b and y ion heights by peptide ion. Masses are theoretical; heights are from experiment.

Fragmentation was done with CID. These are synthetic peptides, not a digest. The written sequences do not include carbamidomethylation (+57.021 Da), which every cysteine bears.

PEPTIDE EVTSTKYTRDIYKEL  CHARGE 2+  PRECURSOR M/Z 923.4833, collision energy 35
389.239 ... 8 [y3+]
417.198 ... 2 [b4+]
455.729 ... 2 [b8++]
518.246 ... 2 [b5+]
533.780 ... 2 [b9++]
552.303 ... 5 [y4+]
591.293 ... 3 [b10++]
646.341 ... 2 [b6+]
647.836 ... 6 [b11++]
665.387 ... 11 [y5+]
715.388 ... 3 [y11++]
729.367 ... 8 [b12++]
758.904 ... 7 [y12++]
780.414 ... 5 [y6+]
793.415 ... 100 [b13++]
809.404 ... 24 [b7+]
857.936 ... 89 [b14++]
858.962 ... 76 [y14++]
910.452 ... 2 [b8+]
936.515 ... 3 [y7+]
1037.563 ... 12 [y8+]
1066.553 ... 11 [b9+]
1181.580 ... 23 [b10+]
1200.626 ... 28 [y9+]
1294.664 ... 24 [b11+]
1328.721 ... 11 [y10+]
1429.769 ... 3 [y11+]
1457.727 ... 25 [b12+]
1585.822 ... 1 [b13+]
1617.848 ... 2 [y13+]

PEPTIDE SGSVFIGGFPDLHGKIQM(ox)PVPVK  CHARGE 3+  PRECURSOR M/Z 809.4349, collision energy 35
331.161 ... 1 [b4+]
343.234 ... 1 [y3+]
442.302 ... 3 [y4+]
478.230 ... 3 [b5+]
556.828 ... 2 [y10++]
591.314 ... 5 [b6+]
625.358 ... 1 [y11++]
648.335 ... 2 [b7+]
681.900 ... 5 [y12++]
705.357 ... 1 [b8+]
739.413 ... 1 [y13++]
787.940 ... 14 [y14++]
852.425 ... 2 [b9+]
861.474 ... 6 [y15++]
889.985 ... 26 [y16++]
918.495 ... 100 [y17++]
927.533 ... 1 [y8+]
975.037 ... 45 [y18++]
1042.535 ... 3 [b20++]
1048.572 ... 43 [y19++]
1098.106 ... 2 [y20++]
1140.596 ... 2 [b22++]

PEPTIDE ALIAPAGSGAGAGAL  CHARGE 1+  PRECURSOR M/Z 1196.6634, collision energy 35
516.278 ... 1 [y7+]
603.310 ... 2 [y8+]
660.331 ... 7 [y9+]
681.393 ... 4 [b8+]
731.368 ... 1 [y10+]
738.414 ... 3 [b9+]
809.452 ... 12 [b10+]
828.421 ... 100 [y11+]
866.473 ... 7 [b11+]
899.458 ... 40 [y12+]
937.510 ... 29 [b12+]
994.532 ... 14 [b13+]
1012.542 ... 7 [y13+]
1065.569 ... 47 [b14+]

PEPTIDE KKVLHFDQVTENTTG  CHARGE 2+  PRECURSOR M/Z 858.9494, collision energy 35
257.197 ... 1 [b2+]
356.266 ... 6 [b3+]
392.178 ... 5 [y4+]
469.350 ... 9 [b4+]
521.220 ... 2 [y5+]
548.319 ... 3 [b9++]
598.843 ... 3 [b10++]
606.409 ... 16 [b5+]
622.268 ... 9 [y6+]
624.778 ... 2 [y11++]
663.364 ... 9 [b11++]
681.320 ... 2 [y12++]
720.386 ... 33 [b12++]
721.336 ... 10 [y7+]
753.477 ... 32 [b6+]
770.910 ... 84 [b13++]
794.902 ... 17 [y14++]
821.433 ... 100 [b14++]
849.395 ... 49 [y8+]
868.504 ... 32 [b7+]
964.422 ... 3 [y9+]
996.562 ... 14 [b8+]
1095.631 ... 37 [b9+]
1111.490 ... 6 [y10+]
1196.679 ... 12 [b10+]
1248.549 ... 15 [y11+]
1325.721 ... 16 [b11+]
1361.633 ... 9 [y12+]
1439.764 ... 3 [b12+]
1460.702 ... 6 [y13+]

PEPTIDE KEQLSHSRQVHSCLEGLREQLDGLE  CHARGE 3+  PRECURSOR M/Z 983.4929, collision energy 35
547.789 ... 1 [b9++]
586.320 ... 1 [b5+]
597.323 ... 3 [b10++]
665.852 ... 10 [b11++]
686.359 ... 1 [y12++]
709.368 ... 4 [b12++]
723.378 ... 2 [b6+]
789.384 ... 3 [b13++]
803.378 ... 2 [y7+]
810.410 ... 2 [b7+]
845.926 ... 8 [b14++]
878.420 ... 100 [y15++]
910.447 ... 20 [b15++]
927.954 ... 2 [y16++]
938.958 ... 3 [b16++]
959.479 ... 4 [y8+]
966.512 ... 6 [b8+]
995.500 ... 2 [b17++]
1070.034 ... 1 [y18++]
1072.563 ... 2 [y9+]
1073.550 ... 5 [b18++]
1094.570 ... 2 [b9+]
1113.550 ... 7 [y19++]
1129.585 ... 12 [y10+]
1138.072 ... 6 [b19++]
1182.080 ... 6 [y20++]
1193.639 ... 5 [b10+]
1202.101 ... 6 [b20++]
1225.596 ... 10 [y21++]
1258.627 ... 13 [y11+]
1282.138 ... 6 [y22++]
1316.156 ... 7 [b22++]
1330.698 ... 1 [b11+]
1344.667 ... 10 [b23++]
1346.167 ... 5 [y23++]
1371.711 ... 3 [y12+]
1401.209 ... 5 [b24++]
1410.688 ... 5 [y24++]
1531.742 ... 2 [y13+]
1618.774 ... 5 [y14+]
1755.833 ... 2 [y15+]

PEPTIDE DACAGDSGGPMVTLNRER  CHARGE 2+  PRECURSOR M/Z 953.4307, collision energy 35
347.102 ... 1 [b3+]
558.303 ... 3 [y9++]
586.814 ... 3 [y10++]
615.325 ... 5 [y11++]
658.841 ... 73 [y12++]
677.220 ... 1 [b7+]
687.390 ... 1 [y5+]
716.354 ... 2 [y13++]
744.865 ... 2 [y14++]
780.383 ... 3 [y15++]
788.437 ... 3 [y6+]
791.262 ... 2 [b9+]
860.399 ... 4 [y16++]
887.506 ... 8 [y7+]
888.315 ... 3 [b10+]
895.917 ... 100 [y17++]
1019.356 ... 1 [b11+]
1115.599 ... 2 [y9+]
1118.424 ... 2 [b12+]
1731.743 ... 3 [b17+]

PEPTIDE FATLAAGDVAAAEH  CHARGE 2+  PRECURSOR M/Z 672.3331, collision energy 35
219.113 ... 2 [b2+]
285.119 ... 2 [y2+]
320.160 ... 7 [b3+]
356.156 ... 12 [y3+]
427.194 ... 29 [y4+]
433.245 ... 5 [b4+]
456.215 ... 1 [y10++]
498.231 ... 21 [y5+]
504.282 ... 20 [b5+]
512.757 ... 3 [y11++]
563.280 ... 16 [y12++]
575.319 ... 28 [b6+]
597.299 ... 10 [y6+]
598.799 ... 2 [y13++]
632.340 ... 7 [b7+]
712.326 ... 17 [y7+]
747.367 ... 6 [b8+]
769.348 ... 100 [y8+]
840.385 ... 79 [y9+]
846.436 ... 12 [b9+]
911.422 ... 55 [y10+]
917.473 ... 20 [b10+]
988.510 ... 11 [b11+]
1024.506 ... 10 [y11+]
1059.547 ... 2 [b12+]
1125.553 ... 6 [y12+]
1188.589 ... 2 [b13+]

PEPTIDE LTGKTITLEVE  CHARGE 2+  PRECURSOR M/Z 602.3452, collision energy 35
215.139 ... 8 [b2+]
247.129 ... 29 [y2+]
358.221 ... 6 [b7++]
376.171 ... 10 [y3+]
400.255 ... 11 [b4+]
414.763 ... 3 [b8++]
466.769 ... 1 [y8++]
479.284 ... 58 [b9++]
489.255 ... 11 [y4+]
495.279 ... 4 [y9++]
501.303 ... 10 [b5+]
528.819 ... 69 [b10++]
545.803 ... 11 [y10++]
590.303 ... 16 [y5+]
614.387 ... 24 [b6+]
703.387 ... 4 [y6+]
715.435 ... 17 [b7+]
804.435 ... 2 [y7+]
828.519 ... 34 [b8+]
932.530 ... 1 [y8+]
957.562 ... 100 [b9+]
989.551 ... 19 [y9+]
1056.630 ... 33 [b10+]
1090.599 ... 2 [y10+]

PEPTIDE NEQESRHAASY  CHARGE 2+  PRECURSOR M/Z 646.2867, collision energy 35
244.093 ... 4 [b2+]
269.113 ... 6 [y2+]
340.150 ... 2 [y3+]
372.151 ... 5 [b3+]
411.187 ... 2 [y4+]
441.197 ... 22 [b7++]
460.715 ... 3 [y8++]
476.715 ... 57 [b8++]
501.194 ... 4 [b4+]
512.234 ... 100 [b9++]
524.744 ... 12 [y9++]
548.246 ... 9 [y5+]
555.750 ... 65 [b10++]
589.265 ... 6 [y10++]
704.347 ... 5 [y6+]
744.327 ... 14 [b6+]
791.379 ... 16 [y7+]
881.386 ... 13 [b7+]
920.422 ... 13 [y8+]
952.423 ... 10 [b8+]
1023.460 ... 4 [b9+]
1048.481 ... 8 [y9+]

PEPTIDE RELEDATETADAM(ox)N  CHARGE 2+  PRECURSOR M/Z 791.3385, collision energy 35
280.096 ... 14 [y2+]
286.151 ... 3 [b2+]
351.133 ... 9 [y3+]
399.235 ... 2 [b3+]
466.160 ... 23 [y4+]
523.243 ... 2 [b9++]
528.278 ... 13 [b4+]
537.197 ... 17 [y5+]
558.762 ... 2 [b10++]
616.276 ... 4 [b11++]
638.245 ... 63 [y6+]
643.305 ... 18 [b5+]
651.794 ... 11 [b12++]
714.342 ... 21 [b6+]
725.312 ... 75 [b13++]
767.288 ... 18 [y7+]
815.389 ... 26 [b7+]
868.335 ... 19 [y8+]
939.372 ... 4 [y9+]
944.432 ... 100 [b8+]
1045.480 ... 42 [b9+]
1054.399 ... 9 [y10+]
1116.517 ... 57 [b10+]
1231.544 ... 34 [b11+]
1302.581 ... 25 [b12+]

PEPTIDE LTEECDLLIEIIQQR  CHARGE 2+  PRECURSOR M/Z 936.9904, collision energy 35
303.178 ... 7 [y2+]
431.236 ... 36 [y3+]
473.224 ... 3 [b4+]
544.320 ... 47 [y4+]
633.255 ... 2 [b5+]
657.404 ... 36 [y5+]
748.282 ... 8 [b6+]
765.403 ... 2 [y12++]
786.447 ... 100 [y6+]
829.925 ... 3 [y13++]
861.366 ... 17 [b7+]
880.448 ... 5 [y14++]
899.531 ... 67 [y7+]
974.450 ... 27 [b8+]
1012.615 ... 37 [y8+]
1087.534 ... 32 [b9+]
1125.699 ... 11 [y9+]
1216.577 ... 24 [b10+]
1240.726 ... 9 [y10+]
1329.661 ... 29 [b11+]
1400.757 ... 12 [y11+]
1442.745 ... 25 [b12+]
1529.799 ... 3 [y12+]
1570.803 ... 8 [b13+]
1698.862 ... 6 [b14+]

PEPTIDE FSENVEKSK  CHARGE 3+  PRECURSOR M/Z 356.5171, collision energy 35
234.145 ... 2 [y2+]
235.108 ... 11 [b2+]
246.145 ... 1 [y4++]
295.679 ... 2 [y5++]
362.240 ... 3 [y3+]
417.222 ... 39 [y7++]
460.738 ... 100 [y8++]
461.219 ... 41 [b8++]
478.193 ... 7 [b4+]
491.282 ... 7 [y4+]
577.262 ... 2 [b5+]
704.394 ... 2 [y6+]

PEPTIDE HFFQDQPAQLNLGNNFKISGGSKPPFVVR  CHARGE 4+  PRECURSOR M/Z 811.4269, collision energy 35
260.666 ... 3 [y4++]
274.187 ... 1 [y2+]
280.634 ... 1 [b4++]
281.513 ... 1 [y7+++]
285.135 ... 13 [b2+]
310.524 ... 2 [y8+++]
338.148 ... 4 [b5++]
357.719 ... 10 [y6++]
373.256 ... 2 [y3+]
377.549 ... 1 [y11+++]
402.177 ... 4 [b6++]
415.243 ... 2 [y12+++]
432.203 ... 4 [b3+]
450.704 ... 7 [b7++]
457.942 ... 1 [y13+++]
486.222 ... 6 [b8++]
493.793 ... 2 [y9++]
506.965 ... 6 [y14+++]
520.324 ... 3 [y4+]
522.303 ... 4 [y10++]
544.979 ... 8 [y15+++]
550.251 ... 9 [b9++]
560.262 ... 8 [b4+]
565.819 ... 4 [y11++]
582.993 ... 4 [y16+++]
602.000 ... 12 [y17+++]
606.793 ... 11 [b10++]
617.377 ... 12 [y5+]
622.362 ... 5 [y12++]
639.695 ... 11 [y18+++]
663.815 ... 10 [b11++]
667.331 ... 4 [b17+++]
675.289 ... 16 [b5+]
677.709 ... 13 [y19+++]
686.409 ... 10 [y13++]
714.430 ... 49 [y6+]
715.404 ... 31 [y20+++]
720.357 ... 27 [b12++]
748.868 ... 15 [b13++]
753.043 ... 16 [b20+++]
758.090 ... 16 [y21+++]
759.943 ... 16 [y14++]
772.050 ... 2 [b21+++]
781.769 ... 12 [y22+++]
801.061 ... 6 [b22+++]
803.347 ... 61 [b6+]
816.965 ... 4 [y15++]
842.525 ... 5 [y7+]
843.759 ... 3 [b23+++]
856.806 ... 17 [y24+++]
862.911 ... 4 [b15++]
873.986 ... 14 [y16++]
876.110 ... 7 [b24+++]
895.149 ... 21 [y25+++]
900.400 ... 3 [b7+]
902.497 ... 95 [y17++]
908.461 ... 4 [b25+++]
929.557 ... 7 [y8+]
936.445 ... 17 [b16++]
937.835 ... 15 [y26+++]
957.484 ... 6 [b26+++]
959.039 ... 39 [y18++]
971.437 ... 13 [b8+]
986.578 ... 3 [y9+]
986.858 ... 96 [y27+++]
990.507 ... 6 [b27+++]
1000.492 ... 7 [b17++]
1016.060 ... 100 [y19++]
1023.530 ... 9 [b28+++]
1035.880 ... 19 [y28+++]
1043.600 ... 10 [y10+]
1057.034 ... 7 [b18++]
1072.602 ... 41 [y20++]
1099.496 ... 19 [b9+]
1100.550 ... 11 [b19++]
1129.061 ... 16 [b20++]
1130.632 ... 11 [y11+]
1136.632 ... 19 [y21++]
1157.572 ... 1 [b21++]
1172.150 ... 2 [y22++]
1201.088 ... 4 [b22++]
1212.580 ... 13 [b10+]
1220.677 ... 19 [y23++]
1243.716 ... 5 [y12+]
1265.135 ... 8 [b23++]
1284.706 ... 1 [y24++]
1326.623 ... 4 [b11+]
1342.219 ... 3 [y25++]
1362.188 ... 2 [b25++]
1439.707 ... 1 [b12+]

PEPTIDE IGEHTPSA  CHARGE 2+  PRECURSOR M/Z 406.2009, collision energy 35
171.113 ... 14 [b2+]
177.087 ... 16 [y2+]
256.627 ... 3 [y5++]
274.140 ... 52 [y3+]
300.155 ... 3 [b3+]
318.161 ... 4 [b6++]
321.148 ... 1 [y6++]
349.659 ... 10 [y7++]
361.677 ... 100 [b7++]
375.187 ... 37 [y4+]
437.214 ... 22 [b4+]
512.246 ... 7 [y5+]
538.262 ... 50 [b5+]
635.315 ... 7 [b6+]
641.289 ... 22 [y6+]
698.310 ... 87 [y7+]
722.347 ... 37 [b7+]